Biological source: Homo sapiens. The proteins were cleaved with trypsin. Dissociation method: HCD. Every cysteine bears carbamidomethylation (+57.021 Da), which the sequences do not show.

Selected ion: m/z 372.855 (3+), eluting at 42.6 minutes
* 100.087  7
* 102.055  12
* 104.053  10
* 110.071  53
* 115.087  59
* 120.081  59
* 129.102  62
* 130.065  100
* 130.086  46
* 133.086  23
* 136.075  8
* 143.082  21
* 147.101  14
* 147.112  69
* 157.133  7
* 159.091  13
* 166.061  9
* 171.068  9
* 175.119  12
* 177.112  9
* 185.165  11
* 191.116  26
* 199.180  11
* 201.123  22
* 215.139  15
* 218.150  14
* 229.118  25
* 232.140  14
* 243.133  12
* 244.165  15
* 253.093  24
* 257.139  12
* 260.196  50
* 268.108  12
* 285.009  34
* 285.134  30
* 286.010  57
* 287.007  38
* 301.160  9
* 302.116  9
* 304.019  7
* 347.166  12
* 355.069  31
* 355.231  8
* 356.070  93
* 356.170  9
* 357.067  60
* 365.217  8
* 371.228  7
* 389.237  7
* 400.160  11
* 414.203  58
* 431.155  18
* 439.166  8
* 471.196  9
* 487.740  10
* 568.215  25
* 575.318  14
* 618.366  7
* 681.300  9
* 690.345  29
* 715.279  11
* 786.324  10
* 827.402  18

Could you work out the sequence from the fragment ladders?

The precursor ion at m/z 372.855 carries charge 3+, so its neutral mass is 1115.543 Da.

The y series is read from the C-terminus and starts from water plus a proton (19.018):
y1 147.112: +128.094 = K
y2 260.196: +113.084 = L/I
y3 389.237: +129.041 = E
y4 575.318: +186.081 = W
y5 690.345: +115.027 = D
y6 827.402: +137.057 = H
Whole peptide (MH+) minus the last y ion: 289.15 = a gap (residues unknown)

That gives <289.15>HDWELK; these steps do not settle the rest. L = Leu or Ile.

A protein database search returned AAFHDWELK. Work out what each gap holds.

The gap of 289.15 is AAF, calculated 289.143.
Total: 1115.540 Da calculated, 1115.543 Da from the precursor.

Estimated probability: 99%
Explained peaks: 102.055 -> immonium E | 110.071 -> immonium H | 115.087 -> a2 | 120.081 -> immonium F | 129.102 -> y1-H2O | 130.086 -> y1-NH3 | 143.082 -> b2 | 147.112 -> y1 | 159.091 -> immonium W | 260.196 -> y2 | 356.170 -> int AFH | 371.228 -> y3-H2O | 389.237 -> y3 | 400.160 -> int FHD | 414.203 -> y6++ | 431.155 -> int DWE | 471.196 -> int AFHD | 487.740 -> y7++ | 568.215 -> int HDWE | 575.318 -> y4 | 690.345 -> y5 | 827.402 -> y6